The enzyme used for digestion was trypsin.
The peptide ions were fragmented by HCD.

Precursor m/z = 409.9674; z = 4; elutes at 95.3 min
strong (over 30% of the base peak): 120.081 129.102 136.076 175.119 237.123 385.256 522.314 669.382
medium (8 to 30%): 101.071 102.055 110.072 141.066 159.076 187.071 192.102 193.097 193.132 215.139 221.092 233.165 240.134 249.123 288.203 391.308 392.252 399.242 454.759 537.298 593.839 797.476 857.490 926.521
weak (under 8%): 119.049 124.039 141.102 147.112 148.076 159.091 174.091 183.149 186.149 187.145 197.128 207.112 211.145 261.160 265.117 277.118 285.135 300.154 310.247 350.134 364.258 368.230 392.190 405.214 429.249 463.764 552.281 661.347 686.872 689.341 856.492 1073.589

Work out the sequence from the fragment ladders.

The precursor ion at m/z 409.9674 carries charge 4+, so its neutral mass is 1635.840 Da.

y fragments, read from the C-terminus, starting with one water and one proton (19.018):
y1 175.119: +156.101 = R
y2 288.203: +113.084 = L/I
y3 385.256: +97.053 = P
y4 522.314: +137.058 = H
y5 669.382: +147.068 = F
y6 797.476: +128.094 = K
y7 926.521: +129.045 = E
y8 1073.589: +147.068 = F
Intact peptide (MH+) less the final y ion: 563.26 = an unresolved gap

From these steps alone: [563.26]FEKFHPLR. Any L could be I.

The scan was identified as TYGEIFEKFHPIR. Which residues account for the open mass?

563.26 Da is TYGEI, whose residues add up to 563.259.
The peptide's calculated mass is 1635.841 Da.

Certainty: almost certain
Fragment ions: 102.06 is imm(E), 110.07 is imm(H), 120.08 is imm(F), 136.08 is imm(Y), 159.08 is internal-GE-CO, 175.12 is y1, 183.15 is internal-PI-CO, 187.07 is internal-GE, 193.10 is internal-YG-CO, 193.13 is y3^2+, 211.15 is internal-PI, 221.09 is internal-YG, 233.17 is internal-IF-CO, 237.12 is a2, 249.12 is internal-FE-CO, 261.16 is internal-IF, 265.12 is b2, 277.12 is internal-FE, 285.14 is internal-FH, 288.20 is y2, 300.15 is internal-GEI, 350.13 is internal-YGE, 368.23 is y3-NH3, 385.26 is y3, 399.24 is y6^2+, 405.21 is internal-FEK, 454.76 is y7-H2O^2+, 463.76 is y7^2+, 522.31 is y4, 537.30 is y8^2+, 552.28 is internal-FEKF, 593.84 is y9^2+, 669.38 is y5, 686.87 is y11^2+, 797.48 is y6, 926.52 is y7, 1073.59 is y8